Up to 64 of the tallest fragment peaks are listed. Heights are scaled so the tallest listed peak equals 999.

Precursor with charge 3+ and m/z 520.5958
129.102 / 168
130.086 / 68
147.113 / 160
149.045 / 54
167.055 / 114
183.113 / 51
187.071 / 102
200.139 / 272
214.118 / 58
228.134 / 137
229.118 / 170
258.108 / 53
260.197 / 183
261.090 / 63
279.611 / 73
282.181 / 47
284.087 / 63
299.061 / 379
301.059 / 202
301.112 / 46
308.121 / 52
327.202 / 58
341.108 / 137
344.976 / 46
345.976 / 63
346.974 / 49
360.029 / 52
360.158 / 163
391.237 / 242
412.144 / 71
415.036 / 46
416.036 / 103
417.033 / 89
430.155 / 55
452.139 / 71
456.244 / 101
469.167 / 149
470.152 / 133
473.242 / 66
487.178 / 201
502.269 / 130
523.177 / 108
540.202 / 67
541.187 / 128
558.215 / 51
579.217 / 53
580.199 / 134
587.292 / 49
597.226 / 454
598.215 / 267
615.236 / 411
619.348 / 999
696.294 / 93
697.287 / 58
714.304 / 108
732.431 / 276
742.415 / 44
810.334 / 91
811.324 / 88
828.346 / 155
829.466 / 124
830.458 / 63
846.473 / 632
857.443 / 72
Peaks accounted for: 147.11 is y1; 260.20 is y2; 391.24 is y3; 619.35 is y5; 732.43 is y6; 846.47 is y7; 301.11 is b3; 487.18 is b5; 558.22 is b6; 615.24 is b7; 714.30 is b8; 828.35 is b9; 129.10 is y1-H2O; 130.09 is y1-NH3; 502.27 is y4-H2O; 284.09 is b3-NH3; 341.11 is b4-NH3; 469.17 is b5-H2O; 470.15 is b5-NH3; 540.20 is b6-H2O; 541.19 is b6-NH3; 597.23 is b7-H2O; 598.22 is b7-NH3; 696.29 is b8-H2O; 810.33 is b9-H2O; 811.32 is b9-NH3; 187.07 is int GE; 200.14 is int NI-CO; 214.12 is int VN; 228.13 is int NI; 229.12 is int VE; 258.11 is int GEA; 261.09 is int EM; 327.20 is int VNI; 360.16 is int VEM; 456.24 is int NIVE; 473.24 is int IVEM
Potential peptides:
1. QGDGEAGVNIVEMLK, 0.99
Formula: C65H110N18O24S
Error: -0.3 ppm
Backbone bonds with an ion: 10 of 14
Protein's organism: Homo sapiens
Measured neutral mass: 1558.766 Da
Order not fixed by the main ion series: Q1-D3, G4-E5, V11-E12

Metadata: The origin of the sample is Homo sapiens. The protease here was trypsin. The technique used to fragment the peptides was HCD.